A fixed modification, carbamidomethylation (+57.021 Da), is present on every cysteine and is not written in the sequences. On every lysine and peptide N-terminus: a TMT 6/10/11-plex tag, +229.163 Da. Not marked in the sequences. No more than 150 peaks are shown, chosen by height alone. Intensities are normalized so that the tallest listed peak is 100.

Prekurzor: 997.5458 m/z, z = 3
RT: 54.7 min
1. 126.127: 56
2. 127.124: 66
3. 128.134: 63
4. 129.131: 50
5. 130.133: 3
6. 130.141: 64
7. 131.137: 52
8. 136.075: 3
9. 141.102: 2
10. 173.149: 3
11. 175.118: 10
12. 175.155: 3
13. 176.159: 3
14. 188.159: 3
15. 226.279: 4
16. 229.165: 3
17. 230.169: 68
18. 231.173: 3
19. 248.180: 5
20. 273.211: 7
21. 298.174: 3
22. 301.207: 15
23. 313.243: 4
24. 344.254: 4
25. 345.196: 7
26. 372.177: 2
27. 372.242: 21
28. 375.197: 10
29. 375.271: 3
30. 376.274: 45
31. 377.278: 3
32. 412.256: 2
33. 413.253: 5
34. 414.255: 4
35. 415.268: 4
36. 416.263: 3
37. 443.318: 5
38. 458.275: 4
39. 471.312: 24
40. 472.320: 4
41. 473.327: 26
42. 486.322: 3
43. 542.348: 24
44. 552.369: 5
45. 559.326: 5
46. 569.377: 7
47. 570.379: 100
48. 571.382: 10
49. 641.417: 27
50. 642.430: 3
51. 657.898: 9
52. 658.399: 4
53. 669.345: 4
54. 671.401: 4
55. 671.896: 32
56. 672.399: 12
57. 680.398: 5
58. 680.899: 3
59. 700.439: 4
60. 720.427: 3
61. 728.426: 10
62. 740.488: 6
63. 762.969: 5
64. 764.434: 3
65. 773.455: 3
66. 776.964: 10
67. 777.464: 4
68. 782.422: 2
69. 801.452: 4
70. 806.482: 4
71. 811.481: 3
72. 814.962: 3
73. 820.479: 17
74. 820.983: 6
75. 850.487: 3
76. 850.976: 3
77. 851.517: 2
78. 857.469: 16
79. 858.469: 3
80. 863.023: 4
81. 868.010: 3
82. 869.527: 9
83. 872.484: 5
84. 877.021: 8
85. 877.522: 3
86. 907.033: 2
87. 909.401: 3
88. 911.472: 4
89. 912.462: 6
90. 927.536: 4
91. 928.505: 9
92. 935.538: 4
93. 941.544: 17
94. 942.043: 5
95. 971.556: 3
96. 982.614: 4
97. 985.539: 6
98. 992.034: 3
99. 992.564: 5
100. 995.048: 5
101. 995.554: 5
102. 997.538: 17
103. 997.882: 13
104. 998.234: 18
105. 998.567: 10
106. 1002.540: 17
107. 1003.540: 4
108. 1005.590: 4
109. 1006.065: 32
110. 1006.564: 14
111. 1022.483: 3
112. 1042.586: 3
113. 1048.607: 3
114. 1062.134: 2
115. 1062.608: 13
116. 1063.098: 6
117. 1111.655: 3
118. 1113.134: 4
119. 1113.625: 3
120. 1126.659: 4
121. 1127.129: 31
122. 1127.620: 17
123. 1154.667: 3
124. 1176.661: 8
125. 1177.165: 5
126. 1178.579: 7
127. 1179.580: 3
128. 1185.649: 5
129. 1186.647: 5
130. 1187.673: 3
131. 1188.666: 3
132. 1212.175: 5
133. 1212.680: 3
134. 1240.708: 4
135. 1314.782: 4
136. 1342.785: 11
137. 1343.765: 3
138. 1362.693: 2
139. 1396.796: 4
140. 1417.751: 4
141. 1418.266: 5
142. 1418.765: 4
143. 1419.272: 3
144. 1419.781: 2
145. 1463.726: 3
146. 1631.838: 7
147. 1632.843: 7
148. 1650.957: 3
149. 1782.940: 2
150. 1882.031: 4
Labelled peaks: 126.127 [reporter ion], 127.124 [reporter ion], 128.134 [reporter ion], 129.131 [reporter ion], 130.133 [reporter ion], 130.141 [reporter ion], 131.137 [reporter ion], 175.118 [y1], 230.169 [tag ion], 231.173 [tag ion isotope], 345.196 [b1], 375.197 [y3], 458.275 [b2], 559.326 [b3], 671.401 [b8-H2O++], 671.896 [b8-NH3++], 672.399 [b8-NH3++ isotope], 680.398 [b8++], 680.899 [b8++ isotope], 764.434 [b10++], 773.455 [b5], 814.962 [b11++], 850.487 [b12++], 907.033 [b13++], 909.401 [y8], 935.538 [b14++], 995.048 [y17++], 995.554 [y17++ isotope], 997.538 [prec+++], 1002.540 [b7], 1003.540 [b7 isotope], 1022.483 [y9], 1127.129 [b18++], 1178.579 [y11], 1179.580 [y11 isotope], 1362.693 [y13], 1463.726 [y14], 1631.838 [y16], 1632.843 [y16 isotope]
First choice: DITLTNDKPATAIGVIGNFTDAER
P(correct): 0.99
Modified residues: only the fixed ones | Calculated mass: 2989.6126 Da | Share of listed intensity explained: 43% | Bonds covered: 16 of 23 | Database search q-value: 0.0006 | Protein match: Kinesin-1 heavy chain (KIF5B, P33176) | Taxon: Homo sapiens

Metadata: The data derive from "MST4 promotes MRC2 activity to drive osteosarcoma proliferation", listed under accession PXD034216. Sampled organism(s): Homo sapiens. Conditions of this sample: strain: SaOS-2; material: osteosarcoma cells; tmt mix: MST4 overexpression and empty vector control, three replicates each. The peptides come from proteins digested with trypsin. Setup: Orbitrap Fusion, HCD.